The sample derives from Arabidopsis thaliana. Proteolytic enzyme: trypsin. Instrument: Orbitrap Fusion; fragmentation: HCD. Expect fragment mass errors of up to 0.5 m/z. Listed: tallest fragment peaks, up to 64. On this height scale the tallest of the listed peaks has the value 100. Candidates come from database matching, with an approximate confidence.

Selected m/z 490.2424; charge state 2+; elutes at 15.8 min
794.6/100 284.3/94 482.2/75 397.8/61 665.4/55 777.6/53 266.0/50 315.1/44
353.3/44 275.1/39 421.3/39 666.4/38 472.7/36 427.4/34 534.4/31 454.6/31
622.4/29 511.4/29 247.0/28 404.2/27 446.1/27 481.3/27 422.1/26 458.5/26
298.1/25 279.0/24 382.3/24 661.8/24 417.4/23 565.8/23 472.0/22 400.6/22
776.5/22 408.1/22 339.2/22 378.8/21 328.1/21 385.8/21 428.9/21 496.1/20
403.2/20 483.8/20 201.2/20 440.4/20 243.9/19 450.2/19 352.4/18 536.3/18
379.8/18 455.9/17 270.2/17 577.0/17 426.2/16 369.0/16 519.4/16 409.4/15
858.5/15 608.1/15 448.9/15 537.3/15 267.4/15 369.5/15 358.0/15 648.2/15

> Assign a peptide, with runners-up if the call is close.
ANEMLHHK
Probability correct: 99%

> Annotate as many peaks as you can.
y2 284.3; b3-NH3 298.1; b3 315.1; y6++ 397.8; y3 421.3; precursor-H2O++ 481.3; precursor-NH3++ 482.2; y4 534.4; y5 665.4; y6 794.6

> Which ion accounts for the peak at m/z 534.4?
What appears at m/z 534.4 is y4, namely the last 4 residues (LHHK), charge 1+.

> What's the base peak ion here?
m/z: 794.6 | Ion: y6 | Description: the last 6 residues (EMLHHK), charge 1+

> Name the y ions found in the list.
y2, y3, y4, y5 and y6.